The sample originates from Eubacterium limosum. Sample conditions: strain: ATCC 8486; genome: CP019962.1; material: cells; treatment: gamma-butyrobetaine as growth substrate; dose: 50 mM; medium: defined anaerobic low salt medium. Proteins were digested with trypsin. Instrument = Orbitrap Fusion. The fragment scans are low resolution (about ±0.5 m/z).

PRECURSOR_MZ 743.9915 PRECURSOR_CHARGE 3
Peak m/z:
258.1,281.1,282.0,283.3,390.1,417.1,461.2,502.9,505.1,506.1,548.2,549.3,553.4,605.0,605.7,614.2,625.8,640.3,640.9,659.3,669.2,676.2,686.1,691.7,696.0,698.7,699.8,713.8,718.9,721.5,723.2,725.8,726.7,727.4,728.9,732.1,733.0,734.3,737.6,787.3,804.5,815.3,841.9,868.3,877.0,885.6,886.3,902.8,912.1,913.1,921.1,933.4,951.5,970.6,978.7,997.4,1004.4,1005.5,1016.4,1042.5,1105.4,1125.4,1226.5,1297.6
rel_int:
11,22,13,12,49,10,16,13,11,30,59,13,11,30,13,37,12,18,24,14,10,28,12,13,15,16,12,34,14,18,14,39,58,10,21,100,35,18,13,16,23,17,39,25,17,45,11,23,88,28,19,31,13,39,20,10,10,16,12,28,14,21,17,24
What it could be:
* M[+15.9949]YEQTAQEQTAEQQSADQK: near certain
Chemical formula: C89H140N26O39S
Calculated mass: 2228.9492 Da
Error: +1.6 ppm
Cleavages seen: 12 of 18
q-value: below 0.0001
Protein: Chaperone protein DnaK (dnaK, A0AAC9QTZ0)
Species: Eubacterium limosum
Precursor neutral mass: 2228.953 Da
Order not fixed by the main ion series: M1-T5, A6-Q7, Q18-K19
Fragment assignments: [(390.1, "y3"), (461.2, "y4"), (548.2, "y5"), (676.2, "y6"), (933.4, "y8"), (1004.4, "y9"), (502.9, "y9 2+"), (1105.4, "y10"), (553.4, "y10 2+"), (669.2, "b5"), (868.3, "b7"), (997.4, "b8"), (1125.4, "b9"), (1226.5, "b10"), (614.2, "b10 2+"), (1297.6, "b11"), (713.8, "b12 2+"), (841.9, "b14 2+"), (885.6, "b15 2+"), (921.1, "b16 2+"), (978.7, "b17 2+"), (258.1, "y2-NH3"), (787.3, "y7-NH3"), (951.5, "y17-H2O 2+"), (723.2, "b6-NH3"), (605.0, "b10-H2O 2+"), (640.3, "b11-H2O 2+"), (912.1, "b16-H2O 2+"), (549.3, "y5 isotope")]